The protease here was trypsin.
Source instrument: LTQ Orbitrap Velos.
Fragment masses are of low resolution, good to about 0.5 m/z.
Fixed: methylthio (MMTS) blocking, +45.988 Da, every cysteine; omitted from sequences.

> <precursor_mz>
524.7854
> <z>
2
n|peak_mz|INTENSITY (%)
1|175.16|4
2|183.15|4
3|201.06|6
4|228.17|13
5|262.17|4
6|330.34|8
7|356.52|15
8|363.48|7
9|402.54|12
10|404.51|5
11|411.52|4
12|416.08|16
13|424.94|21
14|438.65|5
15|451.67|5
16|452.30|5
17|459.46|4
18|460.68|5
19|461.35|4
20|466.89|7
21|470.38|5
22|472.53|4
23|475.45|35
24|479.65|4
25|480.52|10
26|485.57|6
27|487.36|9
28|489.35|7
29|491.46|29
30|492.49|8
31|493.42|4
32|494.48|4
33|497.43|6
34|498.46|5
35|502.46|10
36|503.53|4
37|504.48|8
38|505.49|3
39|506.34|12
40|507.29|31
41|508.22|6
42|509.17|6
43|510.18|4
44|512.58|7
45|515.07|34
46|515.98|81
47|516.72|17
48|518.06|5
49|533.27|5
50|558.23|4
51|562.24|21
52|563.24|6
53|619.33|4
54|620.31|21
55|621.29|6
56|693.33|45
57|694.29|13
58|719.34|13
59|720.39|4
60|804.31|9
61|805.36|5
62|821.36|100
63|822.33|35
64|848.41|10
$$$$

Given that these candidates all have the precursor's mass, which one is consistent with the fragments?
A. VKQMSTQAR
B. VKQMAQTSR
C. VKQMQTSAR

B

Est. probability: 90%
Peaks accounted for: 175.16 (y1), 262.17 (y2), 491.46 (y4), 562.24 (y5), 693.33 (y6), 821.36 (y7), 475.45 (y8 2+), 228.17 (b2), 487.36 (b4), 558.23 (b5), 804.31 (y7-NH3), 470.38 (b4-NH3), 515.98 (p-H2O 2+), 492.49 (y4 isotope), 563.24 (y5 isotope), 694.29 (y6 isotope), 805.36 (y7-NH3 isotope), 822.33 (y7 isotope)